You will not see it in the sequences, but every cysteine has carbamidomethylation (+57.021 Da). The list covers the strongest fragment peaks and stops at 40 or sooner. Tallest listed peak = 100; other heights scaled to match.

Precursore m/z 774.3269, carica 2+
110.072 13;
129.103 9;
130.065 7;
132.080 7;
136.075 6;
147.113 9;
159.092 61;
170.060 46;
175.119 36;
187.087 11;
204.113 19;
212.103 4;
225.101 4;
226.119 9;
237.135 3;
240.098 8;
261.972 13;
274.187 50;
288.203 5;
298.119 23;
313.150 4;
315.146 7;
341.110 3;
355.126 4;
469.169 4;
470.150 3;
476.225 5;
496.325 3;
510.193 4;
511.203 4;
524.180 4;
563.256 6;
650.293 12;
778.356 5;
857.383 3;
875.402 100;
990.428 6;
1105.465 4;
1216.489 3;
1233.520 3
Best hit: WQQDDPQSSWDR - very high, 99%
PTMs: none
Formula: C66H90N20O24
Bond coverage: 9 of 11
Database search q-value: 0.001
Precursor neutral mass: 1546.639 Da
Labelled peaks:
875.402	y7
159.092	immonium W
175.119	y1
298.119	b2-17
650.293	y5
226.119	internal-PQ
315.146	b2
990.428	y8
563.256	y4
476.225	y3
778.356	y6
313.150	internal-PQS
1105.465	y9
857.383	y7-18
1233.520	y10
1216.489	y10-17

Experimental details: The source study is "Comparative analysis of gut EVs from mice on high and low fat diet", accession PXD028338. Species of origin: Mus musculus. Digest: trypsin. Acquisition instrument: Q Exactive HF.